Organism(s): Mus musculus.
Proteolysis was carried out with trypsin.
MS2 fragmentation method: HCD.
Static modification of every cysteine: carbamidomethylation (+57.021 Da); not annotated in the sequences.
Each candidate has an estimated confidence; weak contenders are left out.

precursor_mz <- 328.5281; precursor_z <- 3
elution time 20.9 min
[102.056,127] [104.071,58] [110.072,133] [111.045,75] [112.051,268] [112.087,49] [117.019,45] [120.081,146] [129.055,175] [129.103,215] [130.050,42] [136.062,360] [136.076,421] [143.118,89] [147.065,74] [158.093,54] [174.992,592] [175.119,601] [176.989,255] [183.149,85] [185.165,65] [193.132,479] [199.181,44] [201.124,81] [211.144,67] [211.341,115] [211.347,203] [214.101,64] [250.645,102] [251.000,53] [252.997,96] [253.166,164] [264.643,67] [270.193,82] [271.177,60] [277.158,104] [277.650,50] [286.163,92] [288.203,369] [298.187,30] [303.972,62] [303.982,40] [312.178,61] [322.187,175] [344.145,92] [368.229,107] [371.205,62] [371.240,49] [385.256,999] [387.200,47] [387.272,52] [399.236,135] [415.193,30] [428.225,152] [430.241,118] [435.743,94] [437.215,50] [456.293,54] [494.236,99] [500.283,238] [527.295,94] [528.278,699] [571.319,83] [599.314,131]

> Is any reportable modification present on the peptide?
Modifications to report: none.

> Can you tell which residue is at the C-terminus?
Arginine [R].

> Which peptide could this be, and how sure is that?
#1 LREEAPLR [99%]

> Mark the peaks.
385.26 [y3]; 528.28 [b4]; 175.12 [y1]; 193.13 [y3^2+]; 288.20 [y2]; 500.28 [a4]; 253.17 [b2-NH3]; 399.24 [b3]; 599.31 [b5]; 102.06 [immonium E]; 368.23 [y3-NH3]; 435.74 [y7^2+]; 183.15 [internal PL-CO]; 571.32 [a5]; 270.19 [b2]; 211.14 [internal PL]; 264.64 [b4^2+]; 271.18 [y2-NH3]; 456.29 [y4]; 158.09 [y1-NH3]; 371.24 [a3]; 112.09 [immonium R-NH3]; 415.19 [internal REE]